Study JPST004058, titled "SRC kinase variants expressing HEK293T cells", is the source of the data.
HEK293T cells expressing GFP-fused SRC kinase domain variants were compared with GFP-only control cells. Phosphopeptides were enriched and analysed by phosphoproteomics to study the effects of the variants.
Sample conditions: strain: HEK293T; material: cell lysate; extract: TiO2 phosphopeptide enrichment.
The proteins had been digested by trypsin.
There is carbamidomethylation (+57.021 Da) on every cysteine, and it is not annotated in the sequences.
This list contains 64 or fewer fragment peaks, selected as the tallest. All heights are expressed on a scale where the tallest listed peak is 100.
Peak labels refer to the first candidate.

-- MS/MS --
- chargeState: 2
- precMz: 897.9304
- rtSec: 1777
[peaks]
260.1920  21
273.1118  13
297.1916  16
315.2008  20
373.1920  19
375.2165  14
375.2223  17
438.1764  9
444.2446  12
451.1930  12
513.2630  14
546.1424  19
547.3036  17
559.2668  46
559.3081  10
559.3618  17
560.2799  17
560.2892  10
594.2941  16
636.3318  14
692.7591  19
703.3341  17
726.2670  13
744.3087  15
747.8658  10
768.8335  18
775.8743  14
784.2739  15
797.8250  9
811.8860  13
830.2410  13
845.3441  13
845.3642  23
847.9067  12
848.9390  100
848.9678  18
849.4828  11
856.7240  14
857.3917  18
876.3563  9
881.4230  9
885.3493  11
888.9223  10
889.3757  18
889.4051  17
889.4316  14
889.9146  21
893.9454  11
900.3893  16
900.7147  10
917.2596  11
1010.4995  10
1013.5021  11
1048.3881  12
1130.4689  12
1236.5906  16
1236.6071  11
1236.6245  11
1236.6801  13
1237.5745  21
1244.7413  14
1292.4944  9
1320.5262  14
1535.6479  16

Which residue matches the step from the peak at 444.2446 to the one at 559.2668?
Measured gap 115.0222 versus residue mass 115.0269: a match to aspartate (D).

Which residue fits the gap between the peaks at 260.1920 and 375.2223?
Gap of 115.0303 observed, consistent with residue mass 115.0269 for aspartate (D).

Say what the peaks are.
y2+ (260.1920); b3-H2O+ (297.1916); b3+ (315.2008); y3+ (375.2223); b4+ (444.2446); b5+ (559.2668); b14-H3PO4++ (775.8743); precursor-H3PO4++ (848.9390); b8-NH3+ (881.4230); precursor-H2O++ (888.9223); precursor-NH3++ (889.4051); precursor-H2O++ 13C (889.4316); precursor-NH3++ 13C (889.9146); y8+ (1010.4995); y10+ (1236.5906); b13+ (1535.6479)

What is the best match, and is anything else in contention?
SKVEDPEINS[Phospho]IQDIK (99%)

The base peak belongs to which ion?
The signal at m/z 848.9390 corresponds to precursor-H3PO4++, namely the whole peptide after loss of phosphoric acid.

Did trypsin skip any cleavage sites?
1 skipped, after K2.

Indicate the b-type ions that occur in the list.
b3, b4, b5 and b13.

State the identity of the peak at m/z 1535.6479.
Identity of m/z 1535.6479: b13+ - the first 13 residues (SKVEDPEINSIQD), charge 1+.